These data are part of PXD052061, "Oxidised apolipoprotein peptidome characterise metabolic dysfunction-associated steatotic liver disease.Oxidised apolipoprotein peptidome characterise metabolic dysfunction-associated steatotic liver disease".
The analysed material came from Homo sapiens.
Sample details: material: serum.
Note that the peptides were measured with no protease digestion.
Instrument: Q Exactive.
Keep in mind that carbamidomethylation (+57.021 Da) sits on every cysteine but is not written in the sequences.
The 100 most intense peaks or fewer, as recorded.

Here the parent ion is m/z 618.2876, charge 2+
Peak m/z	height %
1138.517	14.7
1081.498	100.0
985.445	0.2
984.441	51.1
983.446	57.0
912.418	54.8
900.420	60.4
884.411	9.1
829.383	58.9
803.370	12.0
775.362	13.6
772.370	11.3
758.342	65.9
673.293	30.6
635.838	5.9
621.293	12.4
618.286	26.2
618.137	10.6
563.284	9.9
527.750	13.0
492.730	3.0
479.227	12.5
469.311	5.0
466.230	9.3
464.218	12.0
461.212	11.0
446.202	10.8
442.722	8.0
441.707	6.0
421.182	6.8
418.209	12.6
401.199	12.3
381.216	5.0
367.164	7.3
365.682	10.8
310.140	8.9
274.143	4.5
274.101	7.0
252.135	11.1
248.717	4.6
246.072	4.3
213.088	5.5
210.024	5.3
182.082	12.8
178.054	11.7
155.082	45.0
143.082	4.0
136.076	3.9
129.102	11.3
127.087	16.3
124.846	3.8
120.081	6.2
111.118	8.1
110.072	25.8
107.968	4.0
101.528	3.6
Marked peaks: y1+ +Y = 182.08, y4+ +HAA = 461.21, y6+ +PD = 673.29, y7+ +V = 772.37, y9++ +PD = 492.73, y10+ +P = 1081.50, y11+ +G = 1138.52, b2+ +PG = 155.08, b3+ +P = 252.14, b5+ +PD = 464.22, b6+ +V = 563.28, b8+ +PD = 775.36, b9+ +H = 912.42, b10+ +A = 983.45, b11++ +A = 527.75, b5-H2O+ = 446.20, a2+ = 127.09, precursor++ = 618.29, int(AA) = 143.08, int(PD) = 213.09, int(PPD) = 310.14, int(GPPD) = 367.16, int(PDHA) = 421.18, int(PPDVPD) = 621.29, H immonium = 110.07, Y immonium = 136.08, b10+ isotope = 984.44, b10+ 2nd isotope = 985.45
Candidates, best first:
1. PGPPDVPDHAAY (confident)
Modified residues: none | Theoretical neutral mass: 1234.5619 Da | Matched intensity: 60% | Order not shown by the fragments: P4-D5, P7-D8